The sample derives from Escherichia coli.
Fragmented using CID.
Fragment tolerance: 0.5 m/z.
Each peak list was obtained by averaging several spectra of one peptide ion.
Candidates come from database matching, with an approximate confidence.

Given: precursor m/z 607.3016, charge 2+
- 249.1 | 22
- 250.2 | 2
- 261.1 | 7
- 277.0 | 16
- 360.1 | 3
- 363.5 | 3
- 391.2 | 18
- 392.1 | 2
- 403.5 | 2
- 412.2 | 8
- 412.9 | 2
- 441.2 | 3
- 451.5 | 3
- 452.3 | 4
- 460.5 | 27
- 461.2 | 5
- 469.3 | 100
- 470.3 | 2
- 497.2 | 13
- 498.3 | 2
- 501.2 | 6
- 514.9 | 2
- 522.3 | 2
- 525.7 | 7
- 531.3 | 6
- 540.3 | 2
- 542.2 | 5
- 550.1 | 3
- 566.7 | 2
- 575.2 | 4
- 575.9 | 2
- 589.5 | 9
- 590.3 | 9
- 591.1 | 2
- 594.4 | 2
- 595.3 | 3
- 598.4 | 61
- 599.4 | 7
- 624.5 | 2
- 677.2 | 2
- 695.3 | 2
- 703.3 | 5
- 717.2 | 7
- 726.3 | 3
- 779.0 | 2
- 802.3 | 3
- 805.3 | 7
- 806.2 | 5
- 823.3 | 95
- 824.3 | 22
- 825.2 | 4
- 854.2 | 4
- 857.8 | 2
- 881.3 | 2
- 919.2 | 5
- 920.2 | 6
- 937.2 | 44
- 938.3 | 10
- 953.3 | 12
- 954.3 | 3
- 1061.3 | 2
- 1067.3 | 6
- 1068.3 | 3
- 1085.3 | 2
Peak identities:
a2	249.1
y2	261.1
b2	277.0
y3	360.1
b3	391.2
b3 isotope	392.1
y7^2	412.2
y8^2	469.3
y4	497.2
y4 isotope	498.3
precursor-H2O^2	598.4
b6	717.2
y6	726.3
y7-H2O	805.3
y7	823.3
y7 isotope	824.3
b7	854.2
y8	937.2
y8 isotope	938.3
b8	953.3
b8 isotope	954.3
b9	1067.3
b9 isotope	1068.3
Proposed sequence: YLNPNDHVNK (secure, 99%)
PTMs: none; Chemical formula: C53H80N16O17; Protein: Aspartate ammonia-lyase (aspA, P0AC38); Location: 131-140; Taxon: Escherichia coli; Order taken from the database: Y1-L2, N5-D6